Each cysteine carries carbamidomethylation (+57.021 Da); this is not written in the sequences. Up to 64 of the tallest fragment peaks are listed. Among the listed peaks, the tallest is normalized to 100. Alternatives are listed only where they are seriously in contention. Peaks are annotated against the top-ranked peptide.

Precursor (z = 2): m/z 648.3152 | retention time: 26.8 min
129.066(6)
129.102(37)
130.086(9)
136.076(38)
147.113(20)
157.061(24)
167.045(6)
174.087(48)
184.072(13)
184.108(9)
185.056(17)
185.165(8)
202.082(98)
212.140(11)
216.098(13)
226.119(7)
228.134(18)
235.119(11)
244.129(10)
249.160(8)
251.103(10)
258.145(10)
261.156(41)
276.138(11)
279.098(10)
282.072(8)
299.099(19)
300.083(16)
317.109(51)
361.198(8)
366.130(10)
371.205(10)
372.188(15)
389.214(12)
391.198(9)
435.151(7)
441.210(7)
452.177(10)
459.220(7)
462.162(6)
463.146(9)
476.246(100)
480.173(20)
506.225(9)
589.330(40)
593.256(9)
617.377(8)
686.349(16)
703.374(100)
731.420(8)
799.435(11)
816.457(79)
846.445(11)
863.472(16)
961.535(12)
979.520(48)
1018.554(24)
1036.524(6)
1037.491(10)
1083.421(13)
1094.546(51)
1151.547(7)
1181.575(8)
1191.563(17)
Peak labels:
- 147.113: y1 +K
- 261.156: y2 +N
- 389.214: y3 +Q
- 476.246: y4 +S
- 589.330: y5 +I
- 703.374: y6 +N
- 816.457: y7 +L
- 979.520: y8 +Y
- 1094.546: y9 +D
- 1181.575: y10 +S
- 202.082: b2 +NS
- 317.109: b3 +D
- 480.173: b4 +Y
- 593.256: b5 +L
- 129.102: y1-H2O
- 130.086: y1-NH3
- 244.129: y2-NH3
- 371.205: y3-H2O
- 372.188: y3-NH3
- 459.220: y4-NH3
- 686.349: y6-NH3
- 799.435: y7-NH3
- 184.072: b2-H2O
- 185.056: b2-NH3
- 299.099: b3-H2O
- 300.083: b3-NH3
- 462.162: b4-H2O
- 463.146: b4-NH3
- 174.087: a2
- 452.177: a4
- 216.098: int SQ
- 228.134: int LN
- 251.103: int DY-CO
- 279.098: int DY
- 366.130: int SDY
- 391.198: int YLN
- 506.225: int DYLN
- 136.076: immonium Y
Best match: NSDYLNISQNK - firm, 99%
Monoisotopic mass: 1294.6153 Da | Precursor mass error: +0.4 ppm | Explained intensity: 79% | Bonds covered: 10 of 10 | From protein: Peptidase family M14-like protein (Fjoh_2804, A5FG45) | Residues: 278-288 | Precursor neutral mass: 1294.616 Da

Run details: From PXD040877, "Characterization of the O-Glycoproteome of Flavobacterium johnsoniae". Derived from Flavobacterium johnsoniae UW101. Experimental condition: strain: UW101; extract: SDS-PAGE gel bands, trypsin digest. The digestion used trypsin. The instrument was Orbitrap Fusion Lumos.